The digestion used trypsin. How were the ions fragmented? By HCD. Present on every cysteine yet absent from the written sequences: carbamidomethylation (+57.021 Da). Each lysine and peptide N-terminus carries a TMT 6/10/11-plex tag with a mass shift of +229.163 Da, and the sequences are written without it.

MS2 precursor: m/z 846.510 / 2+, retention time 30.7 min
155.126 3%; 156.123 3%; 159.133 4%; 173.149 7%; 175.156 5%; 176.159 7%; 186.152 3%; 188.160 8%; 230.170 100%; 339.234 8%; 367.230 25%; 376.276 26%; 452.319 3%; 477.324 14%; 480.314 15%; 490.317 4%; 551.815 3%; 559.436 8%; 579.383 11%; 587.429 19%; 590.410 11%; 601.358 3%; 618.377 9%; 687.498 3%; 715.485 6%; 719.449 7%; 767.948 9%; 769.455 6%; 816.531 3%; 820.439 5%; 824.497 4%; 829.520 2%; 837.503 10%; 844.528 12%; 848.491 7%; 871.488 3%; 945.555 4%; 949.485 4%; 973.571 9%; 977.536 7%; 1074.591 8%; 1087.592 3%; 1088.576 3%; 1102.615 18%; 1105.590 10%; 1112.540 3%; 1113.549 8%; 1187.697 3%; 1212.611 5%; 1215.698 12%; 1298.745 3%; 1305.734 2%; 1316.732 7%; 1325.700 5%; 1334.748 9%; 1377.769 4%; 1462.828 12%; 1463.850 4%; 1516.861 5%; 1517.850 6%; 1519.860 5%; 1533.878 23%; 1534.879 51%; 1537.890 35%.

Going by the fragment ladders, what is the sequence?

For the precursor at m/z 846.510 in charge state 2+, the neutral mass is 1691.005 Da.

From the C-terminus, the y series, with water plus one proton (19.018) as its origin:
y1 376.276: +357.258 = K(+229.16)
y2 477.324: +101.048 = T
y3 590.410: +113.086 = L/I
y4 719.449: +129.039 = E
y5 848.491: +129.042 = E
y6 977.536: +129.045 = E
y7 1105.590: +128.054 = Q
Beyond the last y ion, up to the whole peptide (MH+): 586.42 = K(+229.16) with the terminal +229.16

The b ions, taken from the N-terminus, build up from a proton (1.007):
b1 587.429: +586.422 = K(+229.16) with the terminal +229.16
b2 715.485: +128.056 = Q
b3 844.528: +129.043 = E
b4 973.571: +129.043 = E
b5 1102.615: +129.044 = E
b6 1215.698: +113.083 = L/I
Spacing between the final b ion and MH+ minus water: 458.30 = a gap that fits K(+229.16) + T (order open)

The matched sequence, KQEEELTK, has a theoretical mass of 1691.007 Da. The mass differences alone cannot distinguish L from I.

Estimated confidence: 99%
Matched peaks:
  230.170 whole tag
  376.276 y1
  477.324 y2
  551.815 b5²⁺
  559.436 a1
  587.429 b1
  590.410 y3
  687.498 a2
  715.485 b2
  719.449 y4
  816.531 a3
  837.503 parent-H2O²⁺
  844.528 b3
  848.491 y5
  973.571 b4
  977.536 y6
  1087.592 y7-H2O
  1088.576 y7-NH3
  1102.615 b5
  1105.590 y7
  1187.697 a6
  1215.698 b6
  1298.745 b7-H2O